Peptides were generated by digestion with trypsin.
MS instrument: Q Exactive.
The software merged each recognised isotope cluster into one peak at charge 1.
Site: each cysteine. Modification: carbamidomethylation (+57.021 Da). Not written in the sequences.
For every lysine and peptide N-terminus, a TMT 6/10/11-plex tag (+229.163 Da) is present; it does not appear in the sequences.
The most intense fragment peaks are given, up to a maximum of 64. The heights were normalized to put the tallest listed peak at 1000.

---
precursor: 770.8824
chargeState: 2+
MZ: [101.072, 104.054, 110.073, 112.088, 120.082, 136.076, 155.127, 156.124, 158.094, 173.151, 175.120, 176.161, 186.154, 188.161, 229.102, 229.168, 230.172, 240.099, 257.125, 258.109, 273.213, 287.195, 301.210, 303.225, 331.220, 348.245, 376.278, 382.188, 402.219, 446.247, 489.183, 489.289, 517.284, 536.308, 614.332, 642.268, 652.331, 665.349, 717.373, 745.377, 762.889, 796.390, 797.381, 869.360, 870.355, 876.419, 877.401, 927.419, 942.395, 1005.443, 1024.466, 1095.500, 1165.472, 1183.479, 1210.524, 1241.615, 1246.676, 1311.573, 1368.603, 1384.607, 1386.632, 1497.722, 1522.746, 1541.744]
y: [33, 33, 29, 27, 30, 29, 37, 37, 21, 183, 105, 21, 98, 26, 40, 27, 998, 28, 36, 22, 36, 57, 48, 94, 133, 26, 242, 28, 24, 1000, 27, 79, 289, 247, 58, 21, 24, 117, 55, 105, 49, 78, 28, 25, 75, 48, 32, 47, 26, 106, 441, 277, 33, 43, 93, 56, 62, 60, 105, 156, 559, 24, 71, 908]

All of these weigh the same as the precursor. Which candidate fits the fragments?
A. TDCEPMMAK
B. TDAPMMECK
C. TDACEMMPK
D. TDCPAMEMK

Select B (TDAPMMECK). The b and y ion matches total 6 for A, 16 for B, 8 for C and 6 for D.

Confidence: 99%
Matched peaks: 376.278 = y1, 536.308 = y2, 665.349 = y3, 796.390 = y4, 927.419 = y5, 1024.466 = y6, 1095.500 = y7, 1210.524 = y8, 331.220 = b1, 446.247 = b2, 517.284 = b3, 614.332 = b4, 745.377 = b5, 876.419 = b6, 1005.443 = b7, 1165.472 = b8, 303.225 = a1, 489.289 = a3, 229.102 = internal PM, 489.183 = internal PMME, 104.054 = imm M, 230.172 = whole tag